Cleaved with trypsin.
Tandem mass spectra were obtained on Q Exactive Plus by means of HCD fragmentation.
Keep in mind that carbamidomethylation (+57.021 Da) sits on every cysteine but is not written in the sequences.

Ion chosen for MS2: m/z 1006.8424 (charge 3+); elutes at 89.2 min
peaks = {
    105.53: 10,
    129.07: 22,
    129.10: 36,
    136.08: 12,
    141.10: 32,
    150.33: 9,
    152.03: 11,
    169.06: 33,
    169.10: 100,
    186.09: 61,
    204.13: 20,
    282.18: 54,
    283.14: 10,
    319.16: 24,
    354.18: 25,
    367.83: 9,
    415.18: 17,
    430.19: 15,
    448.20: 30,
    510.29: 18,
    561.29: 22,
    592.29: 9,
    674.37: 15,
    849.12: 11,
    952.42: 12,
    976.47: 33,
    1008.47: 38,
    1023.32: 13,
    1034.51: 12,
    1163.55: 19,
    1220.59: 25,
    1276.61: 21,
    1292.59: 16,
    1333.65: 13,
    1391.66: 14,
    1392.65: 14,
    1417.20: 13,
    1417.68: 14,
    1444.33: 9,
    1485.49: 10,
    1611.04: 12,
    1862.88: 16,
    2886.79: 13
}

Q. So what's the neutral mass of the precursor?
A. 3017.505 Da, the result of (m/z minus 1.00728) times 3.

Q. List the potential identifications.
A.
* GQPAIIDGELYNEVKVEESSWLIEDGK (prob. 0.99)

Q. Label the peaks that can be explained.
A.
| m/z | ion |
|---|---|
| 204.13 | y2 |
| 319.16 | y3 |
| 448.20 | y4 |
| 561.29 | y5 |
| 674.37 | y6 |
| 1034.51 | y9 |
| 1163.55 | y10 |
| 1292.59 | y11 |
| 1391.66 | y12 |
| 1276.61 | y22^2+ |
| 1417.20 | y25^2+ |
| 186.09 | b2 |
| 283.14 | b3 |
| 354.18 | b4 |
| 129.10 | y1-H2O |
| 430.19 | y4-H2O |
| 169.06 | b2-NH3 |
| 1220.59 | b22-H2O^2+ |
| 141.10 | internal-PA-CO |
| 169.10 | internal-PA |
| 282.18 | internal-PAI |
| 415.18 | internal-IDGE |
| 510.29 | internal-PAIID |
| 136.08 | immonium Y |
| 1392.65 | y12 M+1 |